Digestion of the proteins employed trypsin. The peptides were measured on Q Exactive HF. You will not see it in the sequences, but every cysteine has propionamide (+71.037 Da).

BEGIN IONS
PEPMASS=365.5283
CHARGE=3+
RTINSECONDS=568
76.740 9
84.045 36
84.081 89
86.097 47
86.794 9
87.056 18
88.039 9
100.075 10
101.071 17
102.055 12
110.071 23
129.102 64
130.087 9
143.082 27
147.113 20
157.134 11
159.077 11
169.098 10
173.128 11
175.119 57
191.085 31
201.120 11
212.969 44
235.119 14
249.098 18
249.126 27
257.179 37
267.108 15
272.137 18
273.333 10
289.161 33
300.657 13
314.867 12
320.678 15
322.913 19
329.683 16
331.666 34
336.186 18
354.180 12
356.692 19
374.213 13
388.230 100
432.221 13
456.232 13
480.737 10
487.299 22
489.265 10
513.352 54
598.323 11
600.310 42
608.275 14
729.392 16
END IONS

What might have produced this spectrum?
#1 VEHNQVVNR (confidence 0.99)

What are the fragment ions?
Imm-E-H2O	84.045
Imm-N	87.056
Imm-Q	101.071
Imm-E	102.055
Imm-H	110.071
y1	175.119
a2	201.120
y2-NH3	272.137
y2	289.161
b6++	354.180
y6-NH3++	356.692
y3	388.230
y4	487.299
y5-NH3	598.323
b5	608.275
y6	729.392

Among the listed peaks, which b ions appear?
b5 and b6.

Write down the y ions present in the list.
y1, y2, y3, y4 and y6.